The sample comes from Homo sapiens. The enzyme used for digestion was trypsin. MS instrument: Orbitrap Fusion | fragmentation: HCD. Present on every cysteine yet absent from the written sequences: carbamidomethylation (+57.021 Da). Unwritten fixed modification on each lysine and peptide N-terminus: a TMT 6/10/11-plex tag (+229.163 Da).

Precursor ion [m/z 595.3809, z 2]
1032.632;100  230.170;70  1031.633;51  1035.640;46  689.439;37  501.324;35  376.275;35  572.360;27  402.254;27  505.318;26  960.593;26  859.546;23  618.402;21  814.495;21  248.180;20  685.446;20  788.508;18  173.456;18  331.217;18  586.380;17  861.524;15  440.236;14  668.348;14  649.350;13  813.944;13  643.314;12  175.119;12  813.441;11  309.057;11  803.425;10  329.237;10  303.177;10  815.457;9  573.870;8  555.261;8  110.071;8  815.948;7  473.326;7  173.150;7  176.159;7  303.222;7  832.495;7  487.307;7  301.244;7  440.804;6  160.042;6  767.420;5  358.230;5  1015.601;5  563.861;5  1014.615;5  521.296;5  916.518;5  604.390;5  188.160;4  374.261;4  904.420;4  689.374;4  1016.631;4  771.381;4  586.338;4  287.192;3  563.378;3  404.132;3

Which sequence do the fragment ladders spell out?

The precursor has m/z 595.3809 and charge 2+, which gives a neutral mass of 1188.747 Da.

Stepping through the y ions from the C-terminus, beginning from water plus a proton (19.018):
y1 376.275: +357.257 = K(+229.16)
y2 505.318: +129.043 = E
y3 618.402: +113.084 = L/I
y4 689.439: +71.037 = A
y5 788.508: +99.069 = V
y6 859.546: +71.038 = A
From the last y ion to the intact peptide (MH+): 330.21 = T with the terminal +229.16

The b ladder begins at 1.007 (a proton) and is read from the N-terminus:
b1 331.217: +330.210 = T with the terminal +229.16
b2 402.254: +71.037 = A
b3 501.324: +99.070 = V
b4 572.360: +71.036 = A
b5 685.446: +113.086 = L/I
Remaining mass between the last b ion and MH+ - H2O: 486.30 = tentatively E + K(+229.16), order unknown

The matching peptide is TAVAIEK; 1188.748 Da is its calculated mass. The masses do not tell L from I, so that choice is not read from the ladders.

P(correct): 99%
Explained peaks: 376.275 y1, 505.318 y2, 618.402 y3, 689.439 y4, 788.508 y5, 859.546 y6, 331.217 b1, 402.254 b2, 501.324 b3, 572.360 b4, 685.446 b5, 487.307 y2-H2O, 303.222 a1, 374.261 a2, 473.326 a3, 586.380 precursor-H2O²⁺, 230.170 intact tag